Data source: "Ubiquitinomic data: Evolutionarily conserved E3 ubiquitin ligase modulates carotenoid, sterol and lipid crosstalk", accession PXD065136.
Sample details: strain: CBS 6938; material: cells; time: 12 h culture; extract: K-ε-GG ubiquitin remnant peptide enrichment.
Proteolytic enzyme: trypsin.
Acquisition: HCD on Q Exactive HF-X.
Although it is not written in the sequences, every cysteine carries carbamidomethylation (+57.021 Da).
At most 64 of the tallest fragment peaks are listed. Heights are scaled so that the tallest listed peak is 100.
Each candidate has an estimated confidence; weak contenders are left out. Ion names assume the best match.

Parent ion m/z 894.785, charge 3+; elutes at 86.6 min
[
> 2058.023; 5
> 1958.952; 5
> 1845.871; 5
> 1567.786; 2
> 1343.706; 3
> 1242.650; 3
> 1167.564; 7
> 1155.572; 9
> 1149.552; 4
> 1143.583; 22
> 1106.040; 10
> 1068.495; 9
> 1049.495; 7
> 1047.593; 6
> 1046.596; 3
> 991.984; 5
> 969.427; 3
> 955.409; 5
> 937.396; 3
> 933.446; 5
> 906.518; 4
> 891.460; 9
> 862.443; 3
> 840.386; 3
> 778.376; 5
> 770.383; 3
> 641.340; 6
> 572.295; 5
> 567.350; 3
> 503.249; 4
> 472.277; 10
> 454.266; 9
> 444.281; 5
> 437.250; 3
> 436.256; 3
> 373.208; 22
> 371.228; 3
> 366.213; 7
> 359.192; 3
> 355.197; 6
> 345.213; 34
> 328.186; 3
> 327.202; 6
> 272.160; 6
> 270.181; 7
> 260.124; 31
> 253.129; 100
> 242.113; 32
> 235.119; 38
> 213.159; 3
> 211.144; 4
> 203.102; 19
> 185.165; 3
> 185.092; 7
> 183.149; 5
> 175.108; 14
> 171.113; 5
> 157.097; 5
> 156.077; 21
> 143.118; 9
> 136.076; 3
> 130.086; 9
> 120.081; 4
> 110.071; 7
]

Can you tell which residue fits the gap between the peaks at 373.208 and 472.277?
The distance between the peaks is 99.069, which fits the residue mass of valine (V), 99.068.

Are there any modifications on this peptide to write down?
No.

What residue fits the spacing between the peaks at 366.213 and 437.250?
A gap of 71.037 fits alanine (A), residue mass 71.037.

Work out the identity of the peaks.
* 156.077 = y1
* 253.129 = y2
* 366.213 = y3
* 437.250 = y4
* 641.340 = y6
* 770.383 = y7
* 933.446 = y8
* 1143.583 = y10
* 572.295 = y10 2+
* 1242.650 = y11
* 1343.706 = y12
* 1567.786 = y14
* 862.443 = y16 2+
* 991.984 = y19 2+
* 1049.495 = y20 2+
* 1106.040 = y21 2+
* 1155.572 = y22 2+
* 203.102 = b2
* 260.124 = b3
* 373.208 = b4
* 472.277 = b5
* 235.119 = y2-H2O
* 185.092 = b2-H2O
* 242.113 = b3-H2O
* 355.197 = b4-H2O
* 454.266 = b5-H2O
* 567.350 = b6-H2O
* 175.108 = a2
* 345.213 = a4
* 444.281 = a5
* 143.118 = int(GI-CO)
* 157.097 = int(GV)
* 171.113 = int(GI)
* 183.149 = int(PI-CO)
* 185.165 = int(IV-CO)
* 211.144 = int(PI)
* 213.159 = int(IV)
* 270.181 = int(GIV)
* 272.160 = int(TGI)
* 328.186 = int(VLD)
* 371.228 = int(TGIV)
* 503.249 = int(PIYE)
* 110.071 = immonium H
* 120.081 = immonium F
* 136.076 = immonium Y

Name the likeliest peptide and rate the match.
  TTGIVLDSGDGVSHTVPIYEGFALPH - confident